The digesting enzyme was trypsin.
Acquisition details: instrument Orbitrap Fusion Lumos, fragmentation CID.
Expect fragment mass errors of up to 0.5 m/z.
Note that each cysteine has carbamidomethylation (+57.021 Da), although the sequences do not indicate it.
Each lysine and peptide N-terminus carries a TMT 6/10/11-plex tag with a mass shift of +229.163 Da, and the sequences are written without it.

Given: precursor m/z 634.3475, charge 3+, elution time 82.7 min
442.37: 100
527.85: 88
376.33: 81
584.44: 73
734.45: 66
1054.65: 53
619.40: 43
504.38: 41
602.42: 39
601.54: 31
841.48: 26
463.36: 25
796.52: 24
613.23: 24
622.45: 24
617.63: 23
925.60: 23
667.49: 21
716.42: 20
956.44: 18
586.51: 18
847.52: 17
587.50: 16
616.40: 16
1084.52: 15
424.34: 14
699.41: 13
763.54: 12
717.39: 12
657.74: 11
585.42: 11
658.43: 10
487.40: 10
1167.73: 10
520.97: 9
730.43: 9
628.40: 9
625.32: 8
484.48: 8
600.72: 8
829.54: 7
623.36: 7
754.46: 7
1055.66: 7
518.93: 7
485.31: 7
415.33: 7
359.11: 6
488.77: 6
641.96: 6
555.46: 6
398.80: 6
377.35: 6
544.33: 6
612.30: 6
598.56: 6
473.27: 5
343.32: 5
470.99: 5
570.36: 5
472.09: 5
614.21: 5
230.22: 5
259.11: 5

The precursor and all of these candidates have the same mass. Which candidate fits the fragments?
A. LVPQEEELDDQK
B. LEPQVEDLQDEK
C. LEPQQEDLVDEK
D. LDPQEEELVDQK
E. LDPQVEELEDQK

(A)
Matched b and y fragment ions: 16 for A, 7 for B, 4 for C, 5 for D and 5 for E.

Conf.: almost certain
Ions assigned: 343.32 -> b1 | 376.33 -> y1 | 377.35 -> y1 isotope | 424.34 -> b2-H2O or y5 2+ | 442.37 -> b2 | 463.36 -> b6 2+ | 487.40 -> y2-NH3 | 488.77 -> y6 2+ | 504.38 -> y2 | 518.93 -> b7-H2O 2+ | 527.85 -> b7 2+ | 544.33 -> y7-H2O 2+ | 584.44 -> b8 2+ | 602.42 -> y3-NH3 | 619.40 -> y3 | 628.40 -> prec-H2O 3+ | 641.96 -> b9 2+ | 667.49 -> b4 | 699.41 -> b10 2+ | 716.42 -> y4-H2O | 730.43 -> y10 2+ | 734.45 -> y4 | 754.46 -> b11-H2O 2+ | 763.54 -> b11 2+ | 796.52 -> b5 | 829.54 -> y5-H2O | 847.52 -> y5 | 925.60 -> b6 | 1054.65 -> b7 | 1055.66 -> b7 isotope | 1167.73 -> b8